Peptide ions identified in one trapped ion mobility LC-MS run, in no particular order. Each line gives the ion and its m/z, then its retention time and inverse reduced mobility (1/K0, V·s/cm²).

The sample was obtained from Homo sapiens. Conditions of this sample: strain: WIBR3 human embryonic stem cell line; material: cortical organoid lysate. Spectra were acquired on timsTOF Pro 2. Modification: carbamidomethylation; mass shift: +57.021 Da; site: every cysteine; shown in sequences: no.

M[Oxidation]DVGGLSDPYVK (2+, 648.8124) RT 39.3 min; 1/K0 = 0.912
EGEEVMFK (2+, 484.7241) RT 26.7 min; 1/K0 = 0.777
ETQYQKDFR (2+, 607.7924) RT 10.7 min; 1/K0 = 0.882
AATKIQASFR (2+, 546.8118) RT 14.3 min; 1/K0 = 0.880
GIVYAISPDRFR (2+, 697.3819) RT 47.3 min; 1/K0 = 0.968
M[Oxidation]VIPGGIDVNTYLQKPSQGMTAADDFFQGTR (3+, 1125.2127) RT 76.3 min; 1/K0 = 1.088
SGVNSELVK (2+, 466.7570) RT 15.1 min; 1/K0 = 0.765
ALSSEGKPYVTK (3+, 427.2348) RT 12.0 min; 1/K0 = 0.756
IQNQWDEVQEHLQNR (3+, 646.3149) RT 41.8 min; 1/K0 = 0.861
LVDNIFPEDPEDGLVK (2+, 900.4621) RT 66.7 min; 1/K0 = 1.067
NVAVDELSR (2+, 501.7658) RT 25.3 min; 1/K0 = 0.796
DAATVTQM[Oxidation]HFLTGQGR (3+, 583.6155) RT 32.8 min; 1/K0 = 0.792
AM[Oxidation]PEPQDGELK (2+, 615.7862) RT 15.9 min; 1/K0 = 0.862
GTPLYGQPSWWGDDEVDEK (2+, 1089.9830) RT 61.5 min; 1/K0 = 1.146
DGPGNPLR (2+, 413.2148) RT 16.0 min; 1/K0 = 0.754
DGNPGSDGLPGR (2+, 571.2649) RT 18.0 min; 1/K0 = 0.784
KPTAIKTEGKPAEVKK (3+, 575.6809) RT 6.8 min; 1/K0 = 0.820
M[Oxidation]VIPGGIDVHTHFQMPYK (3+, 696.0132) RT 58.2 min; 1/K0 = 0.879
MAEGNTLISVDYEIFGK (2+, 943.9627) RT 69.5 min; 1/K0 = 1.081
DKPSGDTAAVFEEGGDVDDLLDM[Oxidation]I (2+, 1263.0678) RT 89.8 min; 1/K0 = 1.233
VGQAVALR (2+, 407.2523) RT 15.2 min; 1/K0 = 0.756
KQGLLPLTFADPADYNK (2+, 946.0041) RT 62.5 min; 1/K0 = 1.121
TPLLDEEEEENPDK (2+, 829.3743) RT 36.7 min; 1/K0 = 0.999
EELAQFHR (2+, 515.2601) RT 16.2 min; 1/K0 = 0.816
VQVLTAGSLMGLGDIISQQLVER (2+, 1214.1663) RT 100.9 min; 1/K0 = 1.235
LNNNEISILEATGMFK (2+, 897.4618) RT 74.5 min; 1/K0 = 1.052
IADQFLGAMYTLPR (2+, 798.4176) RT 70.2 min; 1/K0 = 0.979
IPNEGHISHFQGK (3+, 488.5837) RT 15.3 min; 1/K0 = 0.721
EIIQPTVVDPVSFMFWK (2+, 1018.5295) RT 98.3 min; 1/K0 = 1.134
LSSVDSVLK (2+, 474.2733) RT 33.0 min; 1/K0 = 0.782
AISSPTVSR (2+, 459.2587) RT 13.3 min; 1/K0 = 0.767
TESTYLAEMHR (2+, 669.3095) RT 24.0 min; 1/K0 = 0.945
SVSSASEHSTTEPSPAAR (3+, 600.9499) RT 9.6 min; 1/K0 = 0.816
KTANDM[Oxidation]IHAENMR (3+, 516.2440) RT 8.0 min; 1/K0 = 0.843
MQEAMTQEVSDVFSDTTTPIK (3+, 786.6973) RT 67.5 min; 1/K0 = 0.954
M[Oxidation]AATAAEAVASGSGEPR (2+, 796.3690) RT 20.7 min; 1/K0 = 1.041
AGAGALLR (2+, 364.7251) RT 16.3 min; 1/K0 = 0.708
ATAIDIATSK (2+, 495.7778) RT 24.6 min; 1/K0 = 0.794
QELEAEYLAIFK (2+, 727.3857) RT 70.3 min; 1/K0 = 0.967
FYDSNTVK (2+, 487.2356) RT 14.7 min; 1/K0 = 0.810
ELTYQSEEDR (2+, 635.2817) RT 16.6 min; 1/K0 = 0.907
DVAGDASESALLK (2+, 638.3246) RT 40.1 min; 1/K0 = 0.906
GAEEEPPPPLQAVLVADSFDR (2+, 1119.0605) RT 79.3 min; 1/K0 = 1.179
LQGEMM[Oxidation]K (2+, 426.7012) RT 5.3 min; 1/K0 = 0.737
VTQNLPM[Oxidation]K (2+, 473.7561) RT 9.7 min; 1/K0 = 0.775
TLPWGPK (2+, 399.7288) RT 33.4 min; 1/K0 = 0.711
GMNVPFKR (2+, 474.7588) RT 20.2 min; 1/K0 = 0.809
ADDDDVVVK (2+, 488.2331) RT 14.4 min; 1/K0 = 0.784
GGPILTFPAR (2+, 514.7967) RT 47.6 min; 1/K0 = 0.809